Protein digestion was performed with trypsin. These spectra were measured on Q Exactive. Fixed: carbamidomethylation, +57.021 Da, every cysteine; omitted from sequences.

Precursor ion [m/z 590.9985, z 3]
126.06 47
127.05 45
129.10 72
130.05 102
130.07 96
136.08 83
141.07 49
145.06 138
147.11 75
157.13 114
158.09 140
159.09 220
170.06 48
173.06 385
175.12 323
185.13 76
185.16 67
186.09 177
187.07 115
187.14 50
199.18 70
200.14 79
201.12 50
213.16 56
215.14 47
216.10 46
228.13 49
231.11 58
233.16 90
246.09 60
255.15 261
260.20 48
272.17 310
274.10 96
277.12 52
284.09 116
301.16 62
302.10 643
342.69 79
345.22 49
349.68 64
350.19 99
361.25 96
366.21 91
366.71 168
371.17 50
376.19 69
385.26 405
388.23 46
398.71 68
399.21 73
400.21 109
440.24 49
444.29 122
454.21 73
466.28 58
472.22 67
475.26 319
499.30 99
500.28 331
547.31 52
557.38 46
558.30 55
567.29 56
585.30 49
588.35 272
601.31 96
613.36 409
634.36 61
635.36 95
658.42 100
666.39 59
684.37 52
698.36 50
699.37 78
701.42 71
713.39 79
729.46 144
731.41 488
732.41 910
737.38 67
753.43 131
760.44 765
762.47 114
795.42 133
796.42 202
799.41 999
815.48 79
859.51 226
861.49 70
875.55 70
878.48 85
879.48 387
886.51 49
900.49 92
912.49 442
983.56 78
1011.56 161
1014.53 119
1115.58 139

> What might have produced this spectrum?
RLTGANADLVFLDLPR (confidence 0.99)

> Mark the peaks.
| m/z | ion |
|---|---|
| 158.09 | y1-17 |
| 175.12 | y1 |
| 255.15 | y2-17 |
| 272.17 | y2 |
| 342.69 | b7(2+) |
| 376.19 | int(FLD) |
| 385.26 | y3 |
| 400.21 | b8(2+) |
| 499.30 | b5 |
| 500.28 | y4 |
| 760.44 | y6 |
| 799.41 | b8 |
| 859.51 | y7 |
| 912.49 | b9 |
| 983.56 | a10 |
| 1011.56 | b10 |
Probable co-eluting peptide: WLGGMLTNFSTVYKR (3+, m/z 591.64): y3 466.28, y5 666.39, y6 753.43, y7 900.49, y8 1014.53, y9 1115.58